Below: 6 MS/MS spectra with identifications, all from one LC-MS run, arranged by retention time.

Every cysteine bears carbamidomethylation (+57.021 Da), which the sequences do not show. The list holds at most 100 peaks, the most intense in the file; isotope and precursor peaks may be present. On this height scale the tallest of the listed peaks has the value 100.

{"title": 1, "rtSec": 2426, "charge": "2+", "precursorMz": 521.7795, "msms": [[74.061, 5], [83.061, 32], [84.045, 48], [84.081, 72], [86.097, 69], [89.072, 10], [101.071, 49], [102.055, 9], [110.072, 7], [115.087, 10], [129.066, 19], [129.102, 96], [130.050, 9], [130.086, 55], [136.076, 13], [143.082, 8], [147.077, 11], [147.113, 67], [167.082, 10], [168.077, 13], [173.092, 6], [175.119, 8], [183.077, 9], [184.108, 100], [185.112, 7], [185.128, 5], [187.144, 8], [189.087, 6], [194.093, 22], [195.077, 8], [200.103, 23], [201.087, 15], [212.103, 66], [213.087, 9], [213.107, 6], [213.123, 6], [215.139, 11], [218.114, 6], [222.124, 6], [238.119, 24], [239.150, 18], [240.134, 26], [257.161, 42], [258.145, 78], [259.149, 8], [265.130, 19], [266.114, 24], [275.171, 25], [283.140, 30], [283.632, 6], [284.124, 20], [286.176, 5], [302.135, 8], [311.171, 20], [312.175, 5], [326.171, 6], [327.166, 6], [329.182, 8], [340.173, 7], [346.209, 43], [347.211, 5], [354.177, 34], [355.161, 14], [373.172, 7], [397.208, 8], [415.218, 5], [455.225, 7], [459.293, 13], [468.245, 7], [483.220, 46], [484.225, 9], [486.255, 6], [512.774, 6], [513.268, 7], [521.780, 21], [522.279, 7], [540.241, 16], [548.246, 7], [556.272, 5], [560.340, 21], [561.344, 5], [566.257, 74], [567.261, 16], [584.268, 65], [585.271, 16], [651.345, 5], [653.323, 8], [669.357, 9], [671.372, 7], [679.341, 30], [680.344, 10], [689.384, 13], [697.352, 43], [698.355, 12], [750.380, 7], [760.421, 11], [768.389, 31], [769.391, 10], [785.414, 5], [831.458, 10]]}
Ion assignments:
147.113,y1
275.171,y2
346.209,y3
459.293,y4
560.340,y5
689.384,y6
760.421,y7
831.458,y8
212.103,b2
283.140,b3
354.177,b4
483.220,b5
584.268,b6
697.352,b7
768.389,b8
129.102,y1-H2O
130.086,y1-NH3
257.161,y2-H2O
258.145,y2-NH3
329.182,y3-NH3
671.372,y6-H2O
194.093,b2-H2O
195.077,b2-NH3
265.130,b3-H2O
266.114,b3-NH3
566.257,b6-H2O
679.341,b7-H2O
750.380,b8-H2O
101.071,a1
184.108,a2
455.225,a5
556.272,a6
669.357,a7
512.774,parent-H2O(2+)
513.268,parent-NH3(2+)
521.780,parent(2+)
115.087,AA-CO internal
143.082,AA internal
173.092,AE-CO internal
183.077,AE-H2O internal
185.128,LA internal
187.144,TL-CO internal
200.103,AQ internal
201.087,AE internal
215.139,TL internal
284.124,AET-H2O internal
286.176,TLA internal
302.135,AET internal
355.161,T[Dehydrated]AAE internal
373.172,AAET internal
415.218,AETL internal
74.061,imm(T)
84.045,imm(E-H2O)
84.081,imm(K-NH3)
86.097,imm(L/I)
102.055,imm(E)
185.112,a2 isotope
213.107,b2 isotope
259.149,y2-NH3 isotope
347.211,y3 isotope
484.225,b5 isotope
522.279,parent(2+) isotope
561.344,y5 isotope
567.261,b6-H2O isotope
585.271,b6 isotope
680.344,b7-H2O isotope
698.355,b7 isotope
769.391,b8 isotope
Best match: QT[Dehydrated]AAETLAQK
Estimated confidence: 0.90
Mods: dehydration on T2 | Monoisotopic mass: 1041.5455 Da | Source protein: Pyruvate dehydrogenase E1 component subunit alpha (pdhA, P60089) | Residues: 215-224 | Taxon: Staphylococcus aureus

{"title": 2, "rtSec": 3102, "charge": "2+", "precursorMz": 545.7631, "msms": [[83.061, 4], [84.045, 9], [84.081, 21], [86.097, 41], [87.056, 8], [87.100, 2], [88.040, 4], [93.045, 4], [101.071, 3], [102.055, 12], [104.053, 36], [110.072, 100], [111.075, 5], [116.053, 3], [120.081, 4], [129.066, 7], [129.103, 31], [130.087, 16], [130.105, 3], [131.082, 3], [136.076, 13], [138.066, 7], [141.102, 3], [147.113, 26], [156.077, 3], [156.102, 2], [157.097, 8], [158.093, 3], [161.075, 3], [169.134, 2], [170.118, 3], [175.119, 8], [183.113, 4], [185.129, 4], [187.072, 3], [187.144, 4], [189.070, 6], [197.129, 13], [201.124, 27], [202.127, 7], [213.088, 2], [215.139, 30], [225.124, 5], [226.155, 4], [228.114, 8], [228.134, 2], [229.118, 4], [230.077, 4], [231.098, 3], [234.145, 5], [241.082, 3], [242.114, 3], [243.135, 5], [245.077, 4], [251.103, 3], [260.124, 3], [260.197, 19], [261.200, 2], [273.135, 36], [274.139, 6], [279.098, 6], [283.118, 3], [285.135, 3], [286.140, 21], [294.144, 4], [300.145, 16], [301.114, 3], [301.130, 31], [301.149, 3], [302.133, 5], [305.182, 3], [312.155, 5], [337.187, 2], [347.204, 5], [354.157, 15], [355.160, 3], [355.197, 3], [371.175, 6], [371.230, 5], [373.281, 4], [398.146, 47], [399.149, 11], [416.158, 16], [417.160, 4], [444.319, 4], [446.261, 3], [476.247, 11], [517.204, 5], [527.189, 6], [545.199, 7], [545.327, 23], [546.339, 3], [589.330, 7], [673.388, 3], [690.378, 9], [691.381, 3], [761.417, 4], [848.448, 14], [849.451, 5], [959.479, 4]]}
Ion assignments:
147.113,y1
260.197,y2
373.281,y3
444.319,y4
673.388,y6
959.479,y9
189.070,b2
129.103,y1-H2O
130.087,y1-NH3
161.075,a2
84.081,imm(K-NH3)
86.097,imm(L/I)
87.056,imm(N)
88.040,imm(D)
104.053,imm(M)
87.100,imm(L/I) isotope
130.105,y1-H2O isotope
261.200,y2 isotope
Best match: MGNDNDALLK
Estimated confidence: 0.98
Mods: none | Monoisotopic mass: 1089.5125 Da

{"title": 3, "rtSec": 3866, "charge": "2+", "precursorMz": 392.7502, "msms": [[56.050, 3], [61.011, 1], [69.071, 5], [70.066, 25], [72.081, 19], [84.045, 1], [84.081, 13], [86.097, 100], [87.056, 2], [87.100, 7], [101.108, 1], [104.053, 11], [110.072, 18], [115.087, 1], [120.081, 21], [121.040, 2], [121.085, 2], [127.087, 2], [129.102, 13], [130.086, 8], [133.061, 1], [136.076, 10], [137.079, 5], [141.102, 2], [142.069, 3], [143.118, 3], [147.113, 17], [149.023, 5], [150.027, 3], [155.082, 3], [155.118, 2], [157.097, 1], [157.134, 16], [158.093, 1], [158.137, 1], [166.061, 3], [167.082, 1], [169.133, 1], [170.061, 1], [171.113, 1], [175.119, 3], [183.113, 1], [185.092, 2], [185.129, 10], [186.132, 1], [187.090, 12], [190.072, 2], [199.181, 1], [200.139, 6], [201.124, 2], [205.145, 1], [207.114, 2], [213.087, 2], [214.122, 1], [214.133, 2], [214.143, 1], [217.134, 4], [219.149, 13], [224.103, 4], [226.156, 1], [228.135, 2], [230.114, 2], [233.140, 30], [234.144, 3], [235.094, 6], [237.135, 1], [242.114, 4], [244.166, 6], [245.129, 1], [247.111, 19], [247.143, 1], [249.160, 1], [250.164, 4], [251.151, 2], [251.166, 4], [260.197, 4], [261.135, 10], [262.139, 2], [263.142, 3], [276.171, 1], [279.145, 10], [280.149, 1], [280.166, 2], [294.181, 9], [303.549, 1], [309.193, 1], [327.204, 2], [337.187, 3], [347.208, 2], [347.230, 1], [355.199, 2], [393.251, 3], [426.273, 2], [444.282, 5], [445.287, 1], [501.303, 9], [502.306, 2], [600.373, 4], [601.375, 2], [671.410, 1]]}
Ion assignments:
147.113,y1
260.197,y2
347.230,y3
444.282,y4
501.303,y5
600.373,y6
671.410,y7
185.129,b2
129.102,y1-H2O
130.086,y1-NH3
426.273,y4-H2O
214.133,y4-NH3(2+)
327.204,y7-H2O(2+)
157.134,a2
127.087,GP-CO internal
143.118,AV-CO internal
155.082,GP internal
157.097,VG internal
167.082,PS-H2O internal
171.113,AV internal
183.113,SL-H2O internal
185.092,PS internal
201.124,SL internal
224.103,GPS-H2O internal
228.135,AVG internal
242.114,GPS internal
355.199,GPSL internal
70.066,imm(P)
72.081,imm(V)
84.081,imm(K-NH3)
86.097,imm(L/I)
101.108,imm(K)
87.100,imm(L/I) isotope
158.137,a2 isotope
186.132,b2 isotope
445.287,y4 isotope
502.306,y5 isotope
601.375,y6 isotope
Best match: IAVGPSLK
Estimated confidence: 0.99
Mods: none | Monoisotopic mass: 783.4854 Da

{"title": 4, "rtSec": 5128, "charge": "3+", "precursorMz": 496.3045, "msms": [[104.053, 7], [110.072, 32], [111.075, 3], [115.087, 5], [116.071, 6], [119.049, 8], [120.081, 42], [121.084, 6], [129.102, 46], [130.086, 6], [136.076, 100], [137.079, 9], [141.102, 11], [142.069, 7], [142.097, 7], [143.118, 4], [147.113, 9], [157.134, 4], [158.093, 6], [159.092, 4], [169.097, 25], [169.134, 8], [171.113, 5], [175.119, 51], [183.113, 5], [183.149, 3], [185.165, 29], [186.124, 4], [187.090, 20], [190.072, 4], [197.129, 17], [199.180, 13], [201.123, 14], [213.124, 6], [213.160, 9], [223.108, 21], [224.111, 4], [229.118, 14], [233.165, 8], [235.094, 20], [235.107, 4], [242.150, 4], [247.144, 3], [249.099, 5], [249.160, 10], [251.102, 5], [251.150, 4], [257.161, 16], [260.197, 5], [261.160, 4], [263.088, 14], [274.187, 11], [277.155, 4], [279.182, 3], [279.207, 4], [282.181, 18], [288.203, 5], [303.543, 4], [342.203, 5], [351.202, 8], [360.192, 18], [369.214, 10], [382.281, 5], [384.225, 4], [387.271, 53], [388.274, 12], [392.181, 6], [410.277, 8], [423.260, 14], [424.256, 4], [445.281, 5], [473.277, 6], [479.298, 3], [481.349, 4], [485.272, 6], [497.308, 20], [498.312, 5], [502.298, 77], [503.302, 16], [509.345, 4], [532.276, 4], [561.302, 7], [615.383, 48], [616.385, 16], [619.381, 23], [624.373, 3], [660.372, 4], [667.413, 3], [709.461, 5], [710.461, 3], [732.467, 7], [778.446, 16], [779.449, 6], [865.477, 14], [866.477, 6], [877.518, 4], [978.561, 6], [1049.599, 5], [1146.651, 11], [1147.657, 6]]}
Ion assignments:
175.119,y1
274.187,y2
387.271,y3
502.298,y4
615.383,y5
778.446,y6
865.477,y7
978.561,y8
1049.599,y9
1146.651,y10
213.160,b2
509.345,b5
709.461,b7
158.093,y1-NH3
257.161,y2-NH3
485.272,y4-NH3
185.165,a2
481.349,a5
141.102,PA-CO internal
169.097,PA internal
183.113,LS-H2O internal
201.123,LS internal
223.108,SY-CO internal
229.118,LD internal
249.160,YL-CO internal
251.102,SY internal
277.155,YL internal
282.181,PAL internal
342.203,LDI internal
369.214,PALS internal
392.181,YLD internal
410.277,KPAL internal
532.276,PALSY internal
136.076,imm(Y)
137.079,imm(Y) isotope
224.111,SY-CO internal isotope
388.274,y3 isotope
503.302,y4 isotope
616.385,y5 isotope
710.461,b7 isotope
779.449,y6 isotope
866.477,y7 isotope
1147.657,y10 isotope
Best match: IVKPALSYLDIVR
Estimated confidence: 0.99
Mods: none | Monoisotopic mass: 1485.8919 Da

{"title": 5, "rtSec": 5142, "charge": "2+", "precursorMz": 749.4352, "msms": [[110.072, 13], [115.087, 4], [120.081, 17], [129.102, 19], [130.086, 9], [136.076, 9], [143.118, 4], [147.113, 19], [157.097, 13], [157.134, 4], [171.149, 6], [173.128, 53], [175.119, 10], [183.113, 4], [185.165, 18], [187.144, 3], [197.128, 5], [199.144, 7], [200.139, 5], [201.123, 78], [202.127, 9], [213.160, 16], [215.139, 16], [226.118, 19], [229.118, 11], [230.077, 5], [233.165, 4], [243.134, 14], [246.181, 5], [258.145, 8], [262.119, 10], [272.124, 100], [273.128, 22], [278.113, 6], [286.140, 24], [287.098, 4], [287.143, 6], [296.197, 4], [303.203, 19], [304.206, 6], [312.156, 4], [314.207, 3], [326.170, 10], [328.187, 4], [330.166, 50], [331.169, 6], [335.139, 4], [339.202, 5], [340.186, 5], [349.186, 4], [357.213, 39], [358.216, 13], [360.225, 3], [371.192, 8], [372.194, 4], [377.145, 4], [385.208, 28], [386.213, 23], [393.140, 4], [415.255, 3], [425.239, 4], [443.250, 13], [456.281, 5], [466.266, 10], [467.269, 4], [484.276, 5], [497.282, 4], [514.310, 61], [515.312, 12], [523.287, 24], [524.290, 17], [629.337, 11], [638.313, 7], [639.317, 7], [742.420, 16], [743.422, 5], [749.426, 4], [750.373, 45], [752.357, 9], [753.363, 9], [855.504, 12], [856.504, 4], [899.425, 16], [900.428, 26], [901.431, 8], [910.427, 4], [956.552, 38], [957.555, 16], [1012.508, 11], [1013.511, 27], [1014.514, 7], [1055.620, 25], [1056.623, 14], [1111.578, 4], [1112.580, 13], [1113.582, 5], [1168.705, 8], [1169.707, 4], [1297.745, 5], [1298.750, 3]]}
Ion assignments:
175.119,y1
514.310,y4
629.337,y5
742.420,y6
855.504,y7
956.552,y8
1055.620,y9
1168.705,y10
1297.745,y11
201.123,b2
330.166,b3
443.250,b4
497.282,y4-NH3
183.113,b2-H2O
312.156,b3-H2O
425.239,b4-H2O
173.128,a2
415.255,a4
296.197,IVT-H2O internal
314.207,IVT internal
357.213,LDK internal
202.127,b2 isotope
331.169,b3 isotope
358.216,LDK internal isotope
515.312,y4 isotope
743.422,y6 isotope
856.504,y7 isotope
957.555,y8 isotope
1056.623,y9 isotope
1169.707,y10 isotope
1298.750,y11 isotope
Best match: SLEIVTLLDKPNR
Estimated confidence: 0.99
Mods: none | Monoisotopic mass: 1496.8562 Da | Source protein: Hypoxanthine-guanine phosphoribosyltransferase (hpt, P65827) | Residues: 121-133 | Taxon: Staphylococcus aureus

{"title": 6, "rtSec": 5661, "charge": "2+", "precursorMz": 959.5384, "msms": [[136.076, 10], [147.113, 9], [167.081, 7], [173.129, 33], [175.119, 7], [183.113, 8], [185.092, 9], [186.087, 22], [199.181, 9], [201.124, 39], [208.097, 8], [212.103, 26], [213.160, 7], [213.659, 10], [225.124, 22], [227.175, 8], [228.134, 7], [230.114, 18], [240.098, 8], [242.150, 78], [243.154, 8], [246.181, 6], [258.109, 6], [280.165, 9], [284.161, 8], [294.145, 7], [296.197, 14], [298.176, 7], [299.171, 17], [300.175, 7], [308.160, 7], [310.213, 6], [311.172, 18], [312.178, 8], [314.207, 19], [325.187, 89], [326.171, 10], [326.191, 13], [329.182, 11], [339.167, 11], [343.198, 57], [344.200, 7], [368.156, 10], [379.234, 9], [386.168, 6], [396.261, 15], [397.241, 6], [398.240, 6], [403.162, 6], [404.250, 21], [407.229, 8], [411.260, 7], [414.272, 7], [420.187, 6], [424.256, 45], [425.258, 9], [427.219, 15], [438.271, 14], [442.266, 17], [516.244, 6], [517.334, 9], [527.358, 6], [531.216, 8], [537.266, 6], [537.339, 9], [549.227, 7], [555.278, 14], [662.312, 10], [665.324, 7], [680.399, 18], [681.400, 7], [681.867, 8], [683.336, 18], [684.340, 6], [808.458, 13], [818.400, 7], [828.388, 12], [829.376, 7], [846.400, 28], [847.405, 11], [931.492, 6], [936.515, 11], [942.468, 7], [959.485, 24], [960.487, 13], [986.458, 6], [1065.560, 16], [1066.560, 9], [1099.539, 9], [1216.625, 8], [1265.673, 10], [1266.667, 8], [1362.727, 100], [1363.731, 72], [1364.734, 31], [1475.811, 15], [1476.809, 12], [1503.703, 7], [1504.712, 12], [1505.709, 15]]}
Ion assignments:
147.113,y1
246.181,y2
404.250,y4
517.334,y5
680.399,y6
808.458,y7
936.515,y8
1065.560,y9
1265.673,y11
1362.727,y12
681.867,y12(2+)
1475.811,y13
242.150,b2
343.198,b3
442.266,b4
225.124,b2-NH3
325.187,b3-H2O
326.171,b3-NH3
424.256,b4-H2O
537.339,b5-H2O
414.272,a4
167.081,PS-H2O internal
173.129,TV-CO internal
183.113,TV-H2O internal
185.092,PS internal
201.124,TV internal
212.103,QT-H2O internal
213.160,VL internal
230.114,QT internal
240.098,EQ-H2O internal
258.109,EQ internal
280.165,LPS-H2O internal
296.197,TVL-H2O internal
298.176,LPS internal
310.213,VLP internal
311.172,QTV-H2O internal
314.207,TVL internal
329.182,QTV internal
368.156,EQQ-H2O internal
386.168,EQQ internal
411.260,TVLP internal
420.187,QQY internal
427.219,PSIE internal
549.227,EQQY internal
555.278,PSIEQ internal
683.336,PSIEQQ internal
136.076,imm(Y)
243.154,b2 isotope
312.178,QTV-H2O internal isotope
326.191,b3-H2O isotope
344.200,b3 isotope
425.258,b4-H2O isotope
681.400,y6 isotope
684.340,PSIEQQ internal isotope
1066.560,y9 isotope
1266.667,y11 isotope
1363.731,y12 isotope
1364.734,y12 2nd isotope
1476.809,y13 isotope
Best match: LQTVLPSIEQQYISAVK picked at isotope +1
Estimated confidence: 0.99
Mods: none | Monoisotopic mass: 1916.0619 Da

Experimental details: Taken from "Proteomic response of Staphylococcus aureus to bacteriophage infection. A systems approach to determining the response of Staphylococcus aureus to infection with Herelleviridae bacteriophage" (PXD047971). Sample species: Staphylococcus aureus. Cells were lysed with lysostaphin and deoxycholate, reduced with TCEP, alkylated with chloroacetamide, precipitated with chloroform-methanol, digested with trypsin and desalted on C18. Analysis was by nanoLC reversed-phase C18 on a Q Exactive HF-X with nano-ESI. Sample details: strain: SA191REV (sequence type 239); material: cells; medium: LB. Digestion protease: trypsin.